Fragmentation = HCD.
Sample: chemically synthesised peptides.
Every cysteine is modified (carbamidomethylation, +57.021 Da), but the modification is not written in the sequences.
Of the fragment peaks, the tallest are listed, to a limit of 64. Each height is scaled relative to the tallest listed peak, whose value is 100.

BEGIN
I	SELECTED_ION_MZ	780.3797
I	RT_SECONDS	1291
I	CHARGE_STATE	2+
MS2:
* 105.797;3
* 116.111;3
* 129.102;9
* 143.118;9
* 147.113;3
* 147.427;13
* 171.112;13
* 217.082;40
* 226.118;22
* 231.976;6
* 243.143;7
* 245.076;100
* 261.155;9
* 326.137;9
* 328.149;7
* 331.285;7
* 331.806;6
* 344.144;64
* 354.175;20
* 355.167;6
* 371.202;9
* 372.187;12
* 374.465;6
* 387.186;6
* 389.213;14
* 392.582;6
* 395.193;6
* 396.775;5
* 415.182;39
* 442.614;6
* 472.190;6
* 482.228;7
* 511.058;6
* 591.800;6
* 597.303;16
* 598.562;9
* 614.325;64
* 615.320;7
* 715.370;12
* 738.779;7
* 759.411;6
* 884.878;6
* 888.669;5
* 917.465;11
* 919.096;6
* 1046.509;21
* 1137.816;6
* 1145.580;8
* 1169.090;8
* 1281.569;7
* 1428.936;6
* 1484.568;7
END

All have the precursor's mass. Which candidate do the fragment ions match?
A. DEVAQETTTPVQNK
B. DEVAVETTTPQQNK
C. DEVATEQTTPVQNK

Option B, DEVAVETTTPQQNK. Count of matched b and y ions: 7 for A, 11 for B and 7 for C.

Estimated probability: 0.99
Fragment matches:
y1: 147.113
y2: 261.155
y3: 389.213
y5: 614.325
y6: 715.370
y8: 917.465
y9: 1046.509
y10: 1145.580
b2: 245.076
b3: 344.144
b4: 415.182
y1-H2O: 129.102
y2-H2O: 243.143
y3-H2O: 371.202
y3-NH3: 372.187
y5-NH3: 597.303
b3-H2O: 326.137
a2: 217.082
a4: 387.186
internal-VA-CO: 143.118
internal-VA: 171.112
internal-PQ: 226.118
internal-PQQ: 354.175